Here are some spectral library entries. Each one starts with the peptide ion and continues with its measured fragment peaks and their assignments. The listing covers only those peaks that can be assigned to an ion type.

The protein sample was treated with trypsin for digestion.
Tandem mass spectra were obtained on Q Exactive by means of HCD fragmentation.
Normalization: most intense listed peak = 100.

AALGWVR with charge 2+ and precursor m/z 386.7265
72.0816 19 immonium V
86.0971 100 immonium L/I
115.0868 33 a2
143.0816 22 b2
143.1180 14 int LG-CO
157.1335 10 int AL-CO
158.0925 4 y1-NH3
159.0919 4 immonium W
171.1128 8 int LG
175.1190 26 y1
185.1286 3 int AL
244.1080 2 int GW
257.1607 2 y2-NH3
274.1866 4 y2
315.6895 4 y5^2
377.7221 10 p-H2O^2
460.2649 9 y3
517.2878 49 y4
630.3712 22 y5
701.4047 3 y6
Match probability: 0.99